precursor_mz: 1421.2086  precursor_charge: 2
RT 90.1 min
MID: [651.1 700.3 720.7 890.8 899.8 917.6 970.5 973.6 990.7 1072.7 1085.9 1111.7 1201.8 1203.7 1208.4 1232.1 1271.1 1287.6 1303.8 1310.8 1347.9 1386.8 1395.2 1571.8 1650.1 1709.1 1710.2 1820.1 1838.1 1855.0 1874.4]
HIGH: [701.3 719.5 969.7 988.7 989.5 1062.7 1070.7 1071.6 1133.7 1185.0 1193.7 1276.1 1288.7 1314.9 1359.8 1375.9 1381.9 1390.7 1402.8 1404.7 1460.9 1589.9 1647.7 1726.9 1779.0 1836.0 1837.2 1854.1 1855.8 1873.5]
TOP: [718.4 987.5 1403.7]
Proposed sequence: VLVDANLGWFHQ[+0.9840]TASTLPGDGSNLGDR
Conf.: possible
Alternative assignments: VLVDANLGWFHQTASTLPGDGSNLGDR picked at isotope +1 [unlikely]
Either deamidation, or the instrument picked a heavier isotope.
Ions assigned, assuming the first: 718.4 is y7 | 719.5 is y7 iso1 | 987.5 is y10 | 1201.8 is y12 | 1208.4 is y23(2+) | 1288.7 is y13 | 1359.8 is y14 | 1381.9 is b12 | 1460.9 is y15 | 1571.8 is y16-H2O | 1589.9 is y16 | 1726.9 is y17

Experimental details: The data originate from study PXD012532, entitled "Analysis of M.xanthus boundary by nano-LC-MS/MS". Organism: Myxococcus xanthus DK 1622. Proteomics of Myxococcus xanthus colony boundaries formed between wild-type DK1622 and the incompatible immunity mutant ΔMXAN_0049 on agar plates. Cells from the boundary zone are compared with cells from non-boundary interaction zones (DK1622 against DK1622 and ΔMXAN_0049 against ΔMXAN_0049), with three biological replicates each. Sample conditions: strain: DK1622; material: colony cells from interaction zone; medium: CTT agar (1.5%); pairing: wild type with wild type (non-boundary); genotype: wild type. Cleavage enzyme: trypsin. Tandem mass spectra were obtained on LTQ Orbitrap Velos by means of CID fragmentation. Expect fragment mass errors of up to 0.5 m/z.